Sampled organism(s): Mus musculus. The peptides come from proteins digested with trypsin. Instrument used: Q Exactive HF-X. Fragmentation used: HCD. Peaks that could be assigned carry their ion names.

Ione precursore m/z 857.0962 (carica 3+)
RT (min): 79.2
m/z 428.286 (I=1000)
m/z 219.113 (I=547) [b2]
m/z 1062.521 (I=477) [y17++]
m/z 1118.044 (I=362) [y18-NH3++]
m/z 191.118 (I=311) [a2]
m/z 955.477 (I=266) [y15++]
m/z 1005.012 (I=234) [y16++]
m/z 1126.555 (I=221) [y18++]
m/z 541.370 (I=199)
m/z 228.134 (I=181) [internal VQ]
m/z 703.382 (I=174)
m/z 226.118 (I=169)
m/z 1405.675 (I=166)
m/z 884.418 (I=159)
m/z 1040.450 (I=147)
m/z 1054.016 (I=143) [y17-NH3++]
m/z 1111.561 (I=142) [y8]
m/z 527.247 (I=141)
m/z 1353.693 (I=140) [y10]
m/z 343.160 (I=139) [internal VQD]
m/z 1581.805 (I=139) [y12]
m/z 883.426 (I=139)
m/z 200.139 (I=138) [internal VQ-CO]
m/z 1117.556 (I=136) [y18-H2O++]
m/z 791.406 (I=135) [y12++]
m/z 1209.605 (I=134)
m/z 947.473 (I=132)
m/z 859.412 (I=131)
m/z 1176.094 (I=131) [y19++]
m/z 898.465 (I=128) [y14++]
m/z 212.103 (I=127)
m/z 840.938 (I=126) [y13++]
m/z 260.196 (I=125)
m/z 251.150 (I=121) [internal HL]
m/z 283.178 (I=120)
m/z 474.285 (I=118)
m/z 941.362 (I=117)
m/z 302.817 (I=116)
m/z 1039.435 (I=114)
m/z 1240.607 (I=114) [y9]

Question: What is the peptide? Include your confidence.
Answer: FAVQDVNDVLDLEWDRHLEQK (99%)

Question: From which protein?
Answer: Nuclear pore complex protein Nup214 (Nup214, Q80U93), residues 817 to 837.